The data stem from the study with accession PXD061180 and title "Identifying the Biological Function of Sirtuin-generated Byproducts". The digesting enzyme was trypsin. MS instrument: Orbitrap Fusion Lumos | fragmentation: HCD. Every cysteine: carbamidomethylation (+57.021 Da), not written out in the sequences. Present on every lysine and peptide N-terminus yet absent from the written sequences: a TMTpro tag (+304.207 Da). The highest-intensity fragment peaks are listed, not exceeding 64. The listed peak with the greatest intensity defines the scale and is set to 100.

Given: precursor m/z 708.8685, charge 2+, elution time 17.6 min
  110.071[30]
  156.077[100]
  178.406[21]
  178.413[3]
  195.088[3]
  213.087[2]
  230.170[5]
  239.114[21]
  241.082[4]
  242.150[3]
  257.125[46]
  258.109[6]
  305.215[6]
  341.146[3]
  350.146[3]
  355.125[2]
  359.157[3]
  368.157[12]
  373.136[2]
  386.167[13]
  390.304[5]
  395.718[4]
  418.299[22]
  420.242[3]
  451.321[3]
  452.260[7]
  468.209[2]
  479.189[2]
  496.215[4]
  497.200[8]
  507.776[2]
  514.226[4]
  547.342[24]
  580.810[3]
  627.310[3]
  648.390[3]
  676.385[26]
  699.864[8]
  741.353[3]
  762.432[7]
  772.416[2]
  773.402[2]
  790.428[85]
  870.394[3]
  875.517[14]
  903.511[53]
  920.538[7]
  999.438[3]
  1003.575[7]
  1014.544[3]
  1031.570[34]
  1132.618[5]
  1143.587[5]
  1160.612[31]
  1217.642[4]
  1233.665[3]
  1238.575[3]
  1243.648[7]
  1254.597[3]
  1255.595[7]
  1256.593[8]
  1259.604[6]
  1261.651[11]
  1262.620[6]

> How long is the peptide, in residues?
Number of residues: 9.

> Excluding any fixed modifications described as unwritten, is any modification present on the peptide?
No.

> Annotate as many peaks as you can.
y1 +H at 156.077, y2 +T at 257.125, y3 +E at 386.167, y4 +Q at 514.226, y5 +L at 627.310, y6 +N at 741.353, y7 +E at 870.394, y8 +E at 999.438, b1 +L at 418.299, b2 +E at 547.342, b3 +E at 676.385, b4 +N at 790.428, b5 +L at 903.511, b6 +Q at 1031.570, b7 +E at 1160.612, b8 +T at 1261.651, y2-H2O at 239.114, y3-H2O at 368.157, y4-H2O at 496.215, y4-NH3 at 497.200, b4-H2O at 772.416, b4-NH3 at 773.402, b6-NH3 at 1014.544, b7-NH3 at 1143.587, b8-H2O at 1243.648, a1 at 390.304, a3 at 648.390, a4 at 762.432, a5 at 875.517, a6 at 1003.575, a7 at 1132.618, a8 at 1233.665, p-H2O++ at 699.864, int. LQ at 242.150, int. QE at 258.109, int. QET-H2O at 341.146, int. EEN-H2O at 355.125, int. QET at 359.157, int. EEN at 373.136, immonium H at 110.071, intact tag at 305.215

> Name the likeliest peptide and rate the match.
LEENLQETH
Chance of being right: 99%